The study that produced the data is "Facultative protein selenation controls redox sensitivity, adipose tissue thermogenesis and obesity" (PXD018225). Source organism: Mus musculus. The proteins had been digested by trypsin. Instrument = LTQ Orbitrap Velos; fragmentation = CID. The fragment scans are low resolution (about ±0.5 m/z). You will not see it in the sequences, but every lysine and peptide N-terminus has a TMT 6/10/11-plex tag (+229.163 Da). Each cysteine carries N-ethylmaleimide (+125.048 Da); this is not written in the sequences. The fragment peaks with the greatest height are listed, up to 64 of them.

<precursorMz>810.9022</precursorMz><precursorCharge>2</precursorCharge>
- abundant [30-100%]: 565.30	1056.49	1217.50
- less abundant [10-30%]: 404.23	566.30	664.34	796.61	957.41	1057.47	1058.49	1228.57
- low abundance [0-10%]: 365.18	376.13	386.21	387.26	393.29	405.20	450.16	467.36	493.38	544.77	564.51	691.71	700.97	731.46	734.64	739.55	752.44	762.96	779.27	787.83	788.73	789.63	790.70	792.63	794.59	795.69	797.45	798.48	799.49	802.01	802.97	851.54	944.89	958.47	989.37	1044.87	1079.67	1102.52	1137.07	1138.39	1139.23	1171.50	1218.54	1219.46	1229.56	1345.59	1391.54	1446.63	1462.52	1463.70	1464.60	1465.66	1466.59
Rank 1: YGDVPCLDQTR - very high
Mods: only the fixed ones
Mass error: +5.1 ppm
Share of listed intensity explained: 68%
Cleavages seen: 9 of 10
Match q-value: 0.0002
Protein: Tyrosine-protein phosphatase non-receptor type 9 (Ptpn9, O35239)
Location: 333-343
Organism: Mus musculus
Precursor neutral mass: 1619.790 Da
Residues the ladder does not order: P5-C6
Peak assignments:
y3 404.23
y7 957.41
y8 1056.49
y9 1171.50
y10 1228.57
b1 393.29
b2 450.16
b3 565.30
b4 664.34
b6 989.37
b7 1102.52
b8 1217.50
b9 1345.59
b10 1446.63
y3-H2O 386.21
y3-NH3 387.26
a1 365.18
parent-H2O^2 802.01
y3 iso1 405.20
b3 iso1 566.30
y7 iso1 958.47
y8 iso1 1057.47
b8 iso1 1218.54
y10 iso1 1229.56